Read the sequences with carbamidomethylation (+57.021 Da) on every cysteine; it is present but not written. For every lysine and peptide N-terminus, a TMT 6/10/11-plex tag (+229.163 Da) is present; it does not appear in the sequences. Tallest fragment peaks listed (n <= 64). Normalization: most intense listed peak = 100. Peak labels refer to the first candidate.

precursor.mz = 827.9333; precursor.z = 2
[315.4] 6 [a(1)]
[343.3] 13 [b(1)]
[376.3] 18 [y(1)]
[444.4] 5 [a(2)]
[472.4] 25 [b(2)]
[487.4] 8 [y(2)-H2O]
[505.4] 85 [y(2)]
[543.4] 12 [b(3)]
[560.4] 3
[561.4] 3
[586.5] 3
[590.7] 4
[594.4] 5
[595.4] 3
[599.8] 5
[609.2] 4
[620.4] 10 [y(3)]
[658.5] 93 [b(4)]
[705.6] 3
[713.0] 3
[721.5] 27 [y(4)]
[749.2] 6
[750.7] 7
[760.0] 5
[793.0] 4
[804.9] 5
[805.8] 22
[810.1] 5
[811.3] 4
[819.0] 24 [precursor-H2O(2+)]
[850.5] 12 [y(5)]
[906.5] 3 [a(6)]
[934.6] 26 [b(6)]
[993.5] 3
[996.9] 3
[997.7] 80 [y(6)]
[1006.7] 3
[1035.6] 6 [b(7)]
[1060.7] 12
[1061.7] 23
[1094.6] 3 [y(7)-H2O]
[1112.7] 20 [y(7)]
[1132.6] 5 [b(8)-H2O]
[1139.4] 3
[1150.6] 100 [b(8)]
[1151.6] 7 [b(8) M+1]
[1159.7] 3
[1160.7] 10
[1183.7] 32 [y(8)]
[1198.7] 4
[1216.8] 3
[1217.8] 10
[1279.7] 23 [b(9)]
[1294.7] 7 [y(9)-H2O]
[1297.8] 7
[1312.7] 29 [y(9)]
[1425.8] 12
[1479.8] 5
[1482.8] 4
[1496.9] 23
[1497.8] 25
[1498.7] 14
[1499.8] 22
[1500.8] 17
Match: LEADFETDEK - near certain
Mods: only the fixed ones
Molecular formula: C67[13C]8H117N13[15N]2O26
Calculated monoisotopic mass: 1653.8503 Da
Mass error: +1.0 ppm

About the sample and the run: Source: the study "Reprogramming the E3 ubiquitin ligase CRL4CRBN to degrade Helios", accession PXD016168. Organism(s): Homo sapiens. Recorded for this sample: run type: fraction series; strain: Jurkat; material: cells; health: T-cell acute lymphoblastic leukemia cell line; time: 4 hours; tmt channels: vehicle (DMSO) x3, ALV1 1 µM, ALV2 1 µM; fraction: 14. Peptides were produced with trypsin as the protease. Spectra were acquired by CID fragmentation; the instrument was Orbitrap Fusion Lumos. Fragment tolerance: 0.5 m/z.